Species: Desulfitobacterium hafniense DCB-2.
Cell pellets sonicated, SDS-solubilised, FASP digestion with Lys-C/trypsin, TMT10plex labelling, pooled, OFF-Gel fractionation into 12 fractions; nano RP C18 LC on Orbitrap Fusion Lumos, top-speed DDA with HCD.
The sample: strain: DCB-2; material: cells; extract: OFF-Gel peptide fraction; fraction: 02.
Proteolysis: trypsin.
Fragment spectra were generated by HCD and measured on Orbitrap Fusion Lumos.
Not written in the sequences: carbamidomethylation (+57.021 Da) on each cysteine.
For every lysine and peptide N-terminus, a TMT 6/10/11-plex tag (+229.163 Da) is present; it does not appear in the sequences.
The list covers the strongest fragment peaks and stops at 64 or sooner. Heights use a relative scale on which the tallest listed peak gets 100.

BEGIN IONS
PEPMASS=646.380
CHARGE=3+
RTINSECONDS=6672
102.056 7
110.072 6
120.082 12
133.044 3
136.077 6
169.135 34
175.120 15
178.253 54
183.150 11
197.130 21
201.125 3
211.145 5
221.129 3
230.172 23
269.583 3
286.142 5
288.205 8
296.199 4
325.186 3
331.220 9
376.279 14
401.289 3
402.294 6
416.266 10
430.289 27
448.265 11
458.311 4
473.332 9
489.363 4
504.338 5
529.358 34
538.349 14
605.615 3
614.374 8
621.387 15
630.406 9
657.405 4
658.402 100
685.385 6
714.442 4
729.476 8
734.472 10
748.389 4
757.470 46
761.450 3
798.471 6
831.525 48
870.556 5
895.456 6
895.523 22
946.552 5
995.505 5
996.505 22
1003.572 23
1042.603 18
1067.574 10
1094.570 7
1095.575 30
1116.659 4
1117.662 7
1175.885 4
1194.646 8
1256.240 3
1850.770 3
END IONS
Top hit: TVVEVIGDPLM(+15.99)HLIR (confident, 99%)
Modified residues: oxidation on M11 | Intensity explained: 64% | Bond coverage: 13 of 14 | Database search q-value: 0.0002 | Protein match: Chemotaxis protein CheA (Dhaf_4155, B8FTS1) | Organism: Desulfitobacterium hafniense | Precursor neutral mass: 1936.118 Da
Marked peaks: 102.056: immonium E, 110.072: immonium H, 175.120: y1, 183.150: internal PL-CO, 211.145: internal PL, 230.172: cleaved tag, 286.142: internal IGD, 288.205: y2, 331.220: b1, 401.289: y3, 402.294: a2, 416.266: y7-CH4SO²⁺, 430.289: b2, 448.265: y7²⁺, 529.358: b3, 538.349: y4, 621.387: y5-CH4SO, 630.406: a4, 658.402: b4, 685.385: y5, 729.476: a5, 734.472: y6-CH4SO, 757.470: b5, 798.471: y6, 831.525: y7-CH4SO, 870.556: b6, 895.523: y7, 946.552: y8-CH4SO, 1003.572: y9-CH4SO, 1042.603: b8, 1067.574: y9, 1116.659: y10-CH4SO